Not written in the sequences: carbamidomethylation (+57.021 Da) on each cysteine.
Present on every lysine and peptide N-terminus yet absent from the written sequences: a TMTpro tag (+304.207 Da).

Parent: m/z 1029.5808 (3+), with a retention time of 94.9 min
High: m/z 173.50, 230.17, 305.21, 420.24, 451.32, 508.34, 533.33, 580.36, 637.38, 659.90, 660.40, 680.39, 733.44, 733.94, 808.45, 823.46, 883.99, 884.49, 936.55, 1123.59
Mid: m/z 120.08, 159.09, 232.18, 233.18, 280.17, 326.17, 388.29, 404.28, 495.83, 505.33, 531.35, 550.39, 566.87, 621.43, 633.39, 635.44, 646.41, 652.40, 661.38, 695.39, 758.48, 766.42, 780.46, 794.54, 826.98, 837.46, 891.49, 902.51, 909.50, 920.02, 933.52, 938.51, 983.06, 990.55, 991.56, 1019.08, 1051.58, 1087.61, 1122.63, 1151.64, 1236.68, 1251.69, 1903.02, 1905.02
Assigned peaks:
m/z 451.32: y1
m/z 580.36: y2
m/z 695.39: y3
m/z 766.42: y4
m/z 837.46: y5
m/z 938.51: y6
m/z 1122.63: y8
m/z 794.54: b2
m/z 495.83: b4(2+)
m/z 531.35: b5(2+)
m/z 566.87: b6(2+)
m/z 659.90: b8(2+)
m/z 733.44: b9(2+)
m/z 883.99: b11(2+)
m/z 933.52: b12(2+)
m/z 983.06: b13(2+)
m/z 120.08: immonium F
m/z 159.09: immonium W
m/z 305.21: tag ion
m/z 660.40: b8(2+) M+1
m/z 733.94: b9(2+) M+1
m/z 884.49: b11(2+) M+1
ID: GKPVAAGEFWDVVAITAADEK
ID confidence: 99%
Alternative assignments: nothing close
PTMs: only the fixed ones | Formula: C123[13C]21H227N27[15N]6O40 | Monoisotopic mass: 3085.7270 Da | Explained intensity: 42% | Bond coverage: 15 of 20 | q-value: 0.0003 | Protein match: Putative GDP-L-fucose pyrophosphorylase (Fpgt, Q712G8) | Position in protein: 20-40 | Organism: Rattus norvegicus

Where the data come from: Material from Rattus norvegicus was analysed. Recorded for this sample: material: whole brain. Proteolysis was carried out with trypsin. MS/MS on Orbitrap Fusion, fragmentation by HCD.